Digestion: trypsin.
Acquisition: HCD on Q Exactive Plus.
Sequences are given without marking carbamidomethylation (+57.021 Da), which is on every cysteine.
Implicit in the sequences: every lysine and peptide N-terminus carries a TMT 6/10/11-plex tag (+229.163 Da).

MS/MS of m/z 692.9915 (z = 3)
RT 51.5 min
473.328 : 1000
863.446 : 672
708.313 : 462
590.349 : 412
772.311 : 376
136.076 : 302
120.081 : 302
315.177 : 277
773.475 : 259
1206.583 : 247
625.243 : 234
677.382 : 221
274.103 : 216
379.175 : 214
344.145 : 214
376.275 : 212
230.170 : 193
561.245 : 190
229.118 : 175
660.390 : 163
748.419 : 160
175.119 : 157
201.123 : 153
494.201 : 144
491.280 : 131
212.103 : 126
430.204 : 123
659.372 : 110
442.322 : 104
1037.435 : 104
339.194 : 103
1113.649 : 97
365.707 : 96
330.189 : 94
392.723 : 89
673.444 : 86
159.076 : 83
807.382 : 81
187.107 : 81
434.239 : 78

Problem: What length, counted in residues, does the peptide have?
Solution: Peptide length = 17 residues.

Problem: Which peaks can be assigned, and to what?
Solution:
y1 +R	175.119
y3 +GM[Oxidation]	379.175
y4 +D	494.201
y5 +M	625.243
y6 +F	772.311
b3 +FGG	491.280
b4 +V	590.349
b5 +S	677.382
b6 +A	748.419
b7 +D	863.446
b10 +LDD	1206.583
y3-CH4SO	315.177
y4-CH4SO	430.204
y5-CH4SO	561.245
y6-CH4SO	708.313
y7-CH4SO	807.382
y9-CH4SO	1037.435
b5-H2O	659.372
internal-SAD	274.103
internal-DLD	344.145
imm(F)	120.081
whole tag	230.170

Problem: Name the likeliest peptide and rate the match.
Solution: FGGVSADLDDVFMDGM[Oxidation]R
ID confidence: 0.99

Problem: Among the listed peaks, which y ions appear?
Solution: y1, y3, y4, y5 and y6.

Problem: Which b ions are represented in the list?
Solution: b3, b4, b5, b6, b7 and b10.

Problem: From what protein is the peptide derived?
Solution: NADH-quinone oxidoreductase subunit D (nuoD, A0ABX6NP24), residues 193 to 209.